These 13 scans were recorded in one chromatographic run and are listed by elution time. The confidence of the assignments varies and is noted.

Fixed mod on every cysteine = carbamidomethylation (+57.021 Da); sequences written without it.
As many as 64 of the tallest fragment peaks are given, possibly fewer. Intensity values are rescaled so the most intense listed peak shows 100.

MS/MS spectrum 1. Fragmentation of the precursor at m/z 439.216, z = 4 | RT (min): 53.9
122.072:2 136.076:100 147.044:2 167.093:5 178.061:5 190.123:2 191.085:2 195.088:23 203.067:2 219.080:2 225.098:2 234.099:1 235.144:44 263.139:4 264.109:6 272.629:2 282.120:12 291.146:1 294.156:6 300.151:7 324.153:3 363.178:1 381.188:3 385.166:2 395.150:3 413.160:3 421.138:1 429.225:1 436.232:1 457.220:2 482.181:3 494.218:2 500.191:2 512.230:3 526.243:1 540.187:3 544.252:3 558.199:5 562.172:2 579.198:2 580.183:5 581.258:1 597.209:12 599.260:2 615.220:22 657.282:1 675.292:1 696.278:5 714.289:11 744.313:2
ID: TATRESRAHCHNWK
Probability: 0.15
Other candidates: GMGSLEAMSQGKESGKR at M+1, 0.15
Another sequence also explains some of the peaks.
Peak assignments for the leading candidate: 429.225 -> y3-H2O | 744.313 -> y5

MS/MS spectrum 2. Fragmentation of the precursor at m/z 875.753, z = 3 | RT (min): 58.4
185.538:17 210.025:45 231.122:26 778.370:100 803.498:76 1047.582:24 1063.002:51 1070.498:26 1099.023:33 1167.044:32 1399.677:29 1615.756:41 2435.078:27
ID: YKHAAAVMHSESGGKTSEAFTGETK at M+1
Probability: 0.60
Other candidates: none found
Peak assignments: 778.370 -> y23^3 | 1063.002 -> y21^2 | 1070.498 -> y10 | 1167.044 -> y23^2 | 1399.677 -> y14 | 1615.756 -> y16

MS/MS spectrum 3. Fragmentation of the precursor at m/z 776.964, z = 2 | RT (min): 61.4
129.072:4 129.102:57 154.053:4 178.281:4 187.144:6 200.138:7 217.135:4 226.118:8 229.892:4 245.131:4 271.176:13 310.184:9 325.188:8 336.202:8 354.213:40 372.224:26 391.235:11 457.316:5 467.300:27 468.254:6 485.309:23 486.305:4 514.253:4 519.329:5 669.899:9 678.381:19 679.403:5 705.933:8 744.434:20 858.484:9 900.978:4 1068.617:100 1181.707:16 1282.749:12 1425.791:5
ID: AAKTIPINPQKPFK
Probability: 0.99
Other candidates: none found
PTMs: none | Elemental formula: C73H121N19O18 | Bonds covered: 8 of 13 | Residues whose order the peaks leave open: P6-I7, P9-Q10, P12-K14
Peak assignments: 129.102 -> y1-H2O | 200.138 -> AK internal | 226.118 -> PQ internal | 271.176 -> b3 | 325.188 -> PIN internal | 354.213 -> b4-H2O | 372.224 -> b4 | 391.235 -> y3 | 457.316 -> a5 | 467.300 -> b5-H2O | 468.254 -> NPQK internal | 485.309 -> b5 | 519.329 -> y4 | 705.933 -> y12^2 | 744.434 -> y6 | 858.484 -> y7 | 1068.617 -> y9 | 1181.707 -> y10 | 1282.749 -> y11

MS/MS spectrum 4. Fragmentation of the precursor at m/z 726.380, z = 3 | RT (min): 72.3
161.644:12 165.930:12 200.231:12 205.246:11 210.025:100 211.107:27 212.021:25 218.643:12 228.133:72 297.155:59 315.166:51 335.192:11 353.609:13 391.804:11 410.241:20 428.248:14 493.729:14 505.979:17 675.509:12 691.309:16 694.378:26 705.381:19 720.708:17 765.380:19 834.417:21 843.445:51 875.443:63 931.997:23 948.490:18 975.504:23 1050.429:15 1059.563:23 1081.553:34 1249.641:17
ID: VQSIPKQM[Oxidation]PAPDVATVAATSK + a sodium ion in place of a proton (+21.982 Da) (site open)
Probability: 0.40
Other candidates: none found
Peak assignments: 211.107 -> b2-NH3 | 228.133 -> b2 | 297.155 -> b3-H2O | 315.166 -> b3 | 335.192 -> y3 | 410.241 -> b4-H2O | 428.248 -> b4 | 720.708 -> parent-NH3^3 | 843.445 -> y17-CH4SO^2 | 875.443 -> y17^2 | 931.997 -> y18^2 | 975.504 -> y19^2 | 1081.553 -> y11 | 1249.641 -> y13

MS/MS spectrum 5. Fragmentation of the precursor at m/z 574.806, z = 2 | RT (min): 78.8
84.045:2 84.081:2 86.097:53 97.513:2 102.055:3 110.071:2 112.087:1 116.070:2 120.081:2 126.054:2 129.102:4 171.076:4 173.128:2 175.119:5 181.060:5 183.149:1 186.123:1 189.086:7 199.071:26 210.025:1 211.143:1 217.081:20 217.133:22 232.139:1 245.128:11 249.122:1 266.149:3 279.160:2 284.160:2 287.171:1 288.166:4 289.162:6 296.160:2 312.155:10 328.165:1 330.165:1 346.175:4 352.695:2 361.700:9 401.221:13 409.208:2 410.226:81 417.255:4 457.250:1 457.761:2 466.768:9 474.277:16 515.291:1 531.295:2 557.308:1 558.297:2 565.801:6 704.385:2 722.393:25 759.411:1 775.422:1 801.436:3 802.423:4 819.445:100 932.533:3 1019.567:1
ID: ESLPFTGKGGR
Probability: 0.99
Other candidates: none found
PTMs: none | Elemental formula: C50H81N15O16 | Bonds covered: 10 of 10 | Residues whose order the peaks leave open: none
Peak assignments: 84.045 -> imm. E-H2O | 84.081 -> imm. K-NH3 | 86.097 -> imm. L/I | 102.055 -> a1 | 112.087 -> imm. R-NH3 | 120.081 -> imm. F | 175.119 -> y1 | 183.149 -> LP-CO internal | 186.123 -> GK internal | 189.086 -> a2 | 199.071 -> b2-H2O | 211.143 -> LP internal | 217.081 -> b2 | 217.133 -> PF-CO internal | 232.139 -> y2 | 245.128 -> PF internal | 249.122 -> FT internal | 279.160 -> y6-H2O^2 | 287.171 -> TGK internal | 288.166 -> y6^2 | 289.162 -> y3 | 312.155 -> b3-H2O | 328.165 -> PFT-H2O internal | 330.165 -> b3 | 346.175 -> PFT internal | 352.695 -> y7-H2O^2 | 361.700 -> y7^2 | 401.221 -> y8-H2O^2 | 409.208 -> b4-H2O | 410.226 -> y8^2 | 417.255 -> y4 | 457.250 -> y5-NH3 | 457.761 -> y9-H2O^2 | 466.768 -> y9^2 | 474.277 -> y5 | 531.295 -> PFTGK internal | 558.297 -> y6-NH3 | 565.801 -> parent-H2O^2 | 704.385 -> y7-H2O | 722.393 -> y7 | 801.436 -> y8-H2O | 802.423 -> y8-NH3 | 819.445 -> y8 | 932.533 -> y9 | 1019.567 -> y10

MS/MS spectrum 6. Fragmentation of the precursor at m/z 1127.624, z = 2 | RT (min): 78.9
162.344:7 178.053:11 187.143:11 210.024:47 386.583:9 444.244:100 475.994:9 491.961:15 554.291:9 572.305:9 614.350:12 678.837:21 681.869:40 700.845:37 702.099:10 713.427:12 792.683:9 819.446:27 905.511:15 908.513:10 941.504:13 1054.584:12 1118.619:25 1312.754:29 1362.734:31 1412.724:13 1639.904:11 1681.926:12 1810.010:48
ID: none found

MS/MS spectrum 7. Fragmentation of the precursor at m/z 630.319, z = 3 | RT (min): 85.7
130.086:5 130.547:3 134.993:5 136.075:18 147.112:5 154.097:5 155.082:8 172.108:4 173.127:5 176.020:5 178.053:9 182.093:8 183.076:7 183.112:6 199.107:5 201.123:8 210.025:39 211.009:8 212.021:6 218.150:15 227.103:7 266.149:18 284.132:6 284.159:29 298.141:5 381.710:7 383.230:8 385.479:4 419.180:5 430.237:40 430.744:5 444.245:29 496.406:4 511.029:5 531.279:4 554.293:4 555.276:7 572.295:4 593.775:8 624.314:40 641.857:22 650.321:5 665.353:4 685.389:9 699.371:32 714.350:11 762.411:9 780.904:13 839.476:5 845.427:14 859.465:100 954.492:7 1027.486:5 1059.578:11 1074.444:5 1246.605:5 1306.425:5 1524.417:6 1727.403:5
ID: QAEYN[Deamidated]GREAALLQPEAK
Probability: 0.99
Other candidates: none found
PTMs: deamidation on N5 | Elemental formula: C81H129N23O29 | Bonds covered: 8 of 16 | Residues whose order the peaks leave open: Q1-A2, G6-L11, L12-Q13, P14-E15
Peak assignments: 130.086 -> y1-NH3 | 136.075 -> imm. Y | 147.112 -> y1 | 172.108 -> a2 | 182.093 -> b2-H2O | 183.076 -> b2-NH3 | 201.123 -> y2-NH3 | 218.150 -> y2 | 298.141 -> PEA internal | 444.245 -> y4 | 554.293 -> y5-H2O | 555.276 -> y5-NH3 | 593.775 -> b11-H2O^2 | 624.314 -> parent-H2O^3 | 641.857 -> y12^2 | 650.321 -> b12-H2O^2 | 685.389 -> y6 | 699.371 -> y13^2 | 714.350 -> b13-H2O^2 | 780.904 -> y14^2 | 845.427 -> y15^2 | 1074.444 -> b10-NH3

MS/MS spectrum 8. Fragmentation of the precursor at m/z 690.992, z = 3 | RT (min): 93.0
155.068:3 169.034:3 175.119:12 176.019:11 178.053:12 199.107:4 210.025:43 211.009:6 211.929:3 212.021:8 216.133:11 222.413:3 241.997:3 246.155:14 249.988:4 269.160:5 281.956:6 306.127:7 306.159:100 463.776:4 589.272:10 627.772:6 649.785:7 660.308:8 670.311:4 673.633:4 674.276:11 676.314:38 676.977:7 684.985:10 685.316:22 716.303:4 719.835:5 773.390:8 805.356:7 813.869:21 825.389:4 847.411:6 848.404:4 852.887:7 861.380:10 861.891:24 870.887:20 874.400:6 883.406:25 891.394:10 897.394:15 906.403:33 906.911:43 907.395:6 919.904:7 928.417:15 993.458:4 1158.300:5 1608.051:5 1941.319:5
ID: SKAGTPVFSAGGAEIAPADMR + a calcium ion in place of two protons (+37.947 Da) (site open)
Probability: 0.40
Other candidates: none found
Peak assignments: 175.119 -> y1 | 199.107 -> b2-NH3 | 216.133 -> b2 | 269.160 -> b3-H2O | 306.159 -> y2 | 589.272 -> y5 | 649.785 -> b14^2 | 660.308 -> y6 | 684.985 -> parent-H2O^3 | 685.316 -> parent-NH3^3 | 773.390 -> y7 | 805.356 -> y16-NH3^2 | 813.869 -> y16^2 | 874.400 -> b19-H2O^2 | 883.406 -> b19^2 | 919.904 -> y19-NH3^2 | 928.417 -> y19^2

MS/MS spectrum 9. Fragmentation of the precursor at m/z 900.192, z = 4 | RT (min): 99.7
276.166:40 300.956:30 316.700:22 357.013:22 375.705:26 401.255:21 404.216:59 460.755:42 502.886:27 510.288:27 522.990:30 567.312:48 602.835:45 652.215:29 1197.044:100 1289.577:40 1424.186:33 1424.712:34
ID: RTAANHVGLVNAPDVFTDEADRPETKWSQDTR at M+1
Probability: 0.60
Other candidates: none found
Peak assignments: 276.166 -> y2 | 375.705 -> b7^2 | 404.216 -> b8^2 | 460.755 -> b9^2 | 510.288 -> b10^2 | 567.312 -> b11^2 | 602.835 -> b12^2 | 1197.044 -> y20^2 | 1289.577 -> y22^2 | 1424.186 -> y25^2

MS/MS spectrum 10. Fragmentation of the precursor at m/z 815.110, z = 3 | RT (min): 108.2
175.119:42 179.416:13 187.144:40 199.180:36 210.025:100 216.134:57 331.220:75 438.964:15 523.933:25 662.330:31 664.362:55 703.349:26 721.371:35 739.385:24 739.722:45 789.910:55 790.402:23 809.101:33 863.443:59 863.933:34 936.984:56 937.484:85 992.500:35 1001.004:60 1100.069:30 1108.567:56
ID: LLSKQFFHNPQAFEVIPDRR at M+1
Probability: 0.90
Other candidates: none found
PTMs: none | Elemental formula: C113H172N32O29 | Bonds covered: 9 of 19 | Residues whose order the peaks leave open: S3-K4, P10-D18
Peak assignments: 175.119 -> y1 | 199.180 -> a2 | 216.134 -> SK internal | 331.220 -> y2 | 664.362 -> y11^2 | 721.371 -> y12^2 | 739.385 -> y18^3 | 739.722 -> y18^3+i | 789.910 -> y13^2 | 809.101 -> parent-NH3^3 | 863.443 -> y14^2 | 936.984 -> y15^2 | 937.484 -> y15^2+i | 992.500 -> y16-NH3^2 | 1001.004 -> y16^2 | 1100.069 -> y18-NH3^2 | 1108.567 -> y18^2

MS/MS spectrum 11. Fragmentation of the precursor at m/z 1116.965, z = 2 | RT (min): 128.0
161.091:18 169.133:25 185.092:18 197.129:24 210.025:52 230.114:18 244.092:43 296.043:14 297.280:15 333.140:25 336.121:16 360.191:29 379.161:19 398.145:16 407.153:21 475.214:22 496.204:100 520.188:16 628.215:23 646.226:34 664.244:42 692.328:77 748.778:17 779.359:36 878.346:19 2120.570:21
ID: STDDTGSPDWYTGASPVYN[Deamidated]GAA
Probability: 0.85
Other candidates: none found
PTMs: deamidation on N19 | Elemental formula: C96H133N23O39 | Bonds covered: 7 of 21 | Residues whose order the peaks leave open: S1-T5, G6-S7, P8-A14, P16-V17, N19-G20
Peak assignments: 161.091 -> y2 | 169.133 -> PV-CO internal | 185.092 -> SP internal | 197.129 -> PV internal | 230.114 -> TGA internal | 244.092 -> N[Deamidated]GA internal | 333.140 -> y4 | 336.121 -> YN[Deamidated]G internal | 360.191 -> PVY internal | 407.153 -> YN[Deamidated]GA internal | 496.204 -> y5 | 520.188 -> b5 | 646.226 -> b7-H2O | 664.244 -> b7 | 692.328 -> y7 | 779.359 -> y8

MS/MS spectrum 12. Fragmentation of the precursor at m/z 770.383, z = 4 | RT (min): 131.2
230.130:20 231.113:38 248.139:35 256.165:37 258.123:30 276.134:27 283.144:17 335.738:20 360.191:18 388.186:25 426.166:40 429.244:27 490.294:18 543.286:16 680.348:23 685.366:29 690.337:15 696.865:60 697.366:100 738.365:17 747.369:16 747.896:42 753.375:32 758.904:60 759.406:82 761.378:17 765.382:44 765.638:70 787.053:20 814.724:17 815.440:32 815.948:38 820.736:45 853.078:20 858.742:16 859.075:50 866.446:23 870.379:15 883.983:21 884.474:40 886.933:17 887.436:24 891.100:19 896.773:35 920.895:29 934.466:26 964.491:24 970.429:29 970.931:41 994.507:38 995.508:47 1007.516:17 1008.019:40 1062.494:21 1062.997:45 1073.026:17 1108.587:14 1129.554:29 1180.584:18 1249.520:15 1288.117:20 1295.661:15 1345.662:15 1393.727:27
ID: QFILDTTN[Deamidated]ESCHLFGGFEHGDRLLIR at M+2
Probability: 0.65
Other candidates: QFILDTTNESCHLFGGFEHGDRLLIR at M+3, 0.25
A deamidated peptide is hard to tell from a heavier isotope of the unmodified one.
Peak assignments for the leading candidate: 248.139 -> a2 | 258.123 -> b2-H2O | 276.134 -> b2 | 335.738 -> y5^2 | 490.294 -> y8^2 | 685.366 -> y12^2 | 753.375 -> y19^3 | 758.904 -> y13^2 | 759.406 -> y13^2+i | 765.382 -> parent-H2O^4 | 765.638 -> parent-NH3^4 | 787.053 -> y20^3 | 815.440 -> y14^2 | 815.948 -> y14^2+i | 820.736 -> y21^3 | 859.075 -> y22^3 | 883.983 -> y15^2 | 896.773 -> y23^3 | 934.466 -> b8 | 1007.516 -> y17^2 | 1008.019 -> y17^2+i | 1129.554 -> y19^2 | 1288.117 -> y22^2 | 1295.661 -> y11-NH3

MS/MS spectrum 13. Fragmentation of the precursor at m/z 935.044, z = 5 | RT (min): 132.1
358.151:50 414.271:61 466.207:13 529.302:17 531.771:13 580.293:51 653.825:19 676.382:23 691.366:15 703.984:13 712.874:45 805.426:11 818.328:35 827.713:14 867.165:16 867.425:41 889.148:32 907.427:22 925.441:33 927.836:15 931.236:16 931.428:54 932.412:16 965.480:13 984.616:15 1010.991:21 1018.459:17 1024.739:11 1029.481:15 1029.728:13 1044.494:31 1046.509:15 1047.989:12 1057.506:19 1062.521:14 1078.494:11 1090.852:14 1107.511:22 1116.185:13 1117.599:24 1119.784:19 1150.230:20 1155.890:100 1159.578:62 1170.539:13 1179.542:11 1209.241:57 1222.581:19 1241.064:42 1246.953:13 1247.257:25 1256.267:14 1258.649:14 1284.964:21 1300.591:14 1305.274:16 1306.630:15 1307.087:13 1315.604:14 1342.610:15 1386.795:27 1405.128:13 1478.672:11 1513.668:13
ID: LIEEAGGSFTGVYMTHDGLYQELHPEEYPVFPEQEFPERK at M+2
Probability: 0.60
Other candidates: none found
Peak assignments: 529.302 -> y4 | 531.771 -> y8^2 | 580.293 -> y9^2 | 653.825 -> y10^2 | 676.382 -> y5 | 805.426 -> y6 | 931.236 -> parent-NH3^5 | 1010.991 -> y16^2 | 1044.494 -> b11-H2O | 1062.521 -> b11 | 1159.578 -> y9 | 1306.630 -> y10

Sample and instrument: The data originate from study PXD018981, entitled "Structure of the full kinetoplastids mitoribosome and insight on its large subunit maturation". The study's record names Leishmania tarentolae and Trypanosoma cruzi cruzi. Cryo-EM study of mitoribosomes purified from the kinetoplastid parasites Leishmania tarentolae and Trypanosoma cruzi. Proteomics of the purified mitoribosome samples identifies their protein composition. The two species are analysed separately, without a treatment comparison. Enzyme: trypsin. For these measurements the instrument was Q Exactive.